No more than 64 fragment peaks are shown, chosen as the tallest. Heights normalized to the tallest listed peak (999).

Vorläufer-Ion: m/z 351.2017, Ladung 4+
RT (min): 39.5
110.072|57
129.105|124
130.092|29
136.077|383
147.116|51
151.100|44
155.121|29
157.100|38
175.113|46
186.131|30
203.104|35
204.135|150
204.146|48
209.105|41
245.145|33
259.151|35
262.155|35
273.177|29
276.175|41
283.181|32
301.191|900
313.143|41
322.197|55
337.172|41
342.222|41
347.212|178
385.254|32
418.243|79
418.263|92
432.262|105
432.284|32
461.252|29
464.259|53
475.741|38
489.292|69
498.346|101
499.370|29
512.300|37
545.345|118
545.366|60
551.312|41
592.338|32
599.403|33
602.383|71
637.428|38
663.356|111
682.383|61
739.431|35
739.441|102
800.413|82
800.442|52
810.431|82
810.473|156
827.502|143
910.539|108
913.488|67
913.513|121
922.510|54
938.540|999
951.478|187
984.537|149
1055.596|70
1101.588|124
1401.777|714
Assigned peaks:
imm(H)	110.072
y1-H2O	129.105
imm(Y)	136.077
y1	147.116
y3++	151.100
y2	204.135
b5++	245.145
b2-NH3	259.151
b2	276.175
y3-H2O	283.181
y3	301.191
b3	347.212
b4	418.243
b9-NH3++	461.252
y4	464.259
b5	489.292
b10++	551.312
b6	602.383
y6	663.356
b7	739.431
y7	800.413
b8	810.473
a9	910.539
y8	913.488
b9	938.540
y9	984.537
b10	1101.588
prec	1401.777
ID: KFAAAIHAQYPGK (99%)
Modifications: none; Calculated mass: 1400.7565 Da; Precursor mass error: +15.1 ppm; Backbone bonds with an ion: 11 of 12; Precursor neutral mass: 1400.778 Da; Residues the ladder does not order: K1-F2

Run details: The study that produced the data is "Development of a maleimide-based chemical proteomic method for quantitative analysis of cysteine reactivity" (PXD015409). Species sampled: Chlamydomonas reinhardtii. Sample conditions: strain: CC-2895 6145c mt-; genotype: wild type; material: cells; medium: Tris-acetate-phosphate (TAP); time: mid-log phase; treatment: N-propargylmaleimide labelling. Proteins were proteolysed with trypsin. Measured on TripleTOF 5600.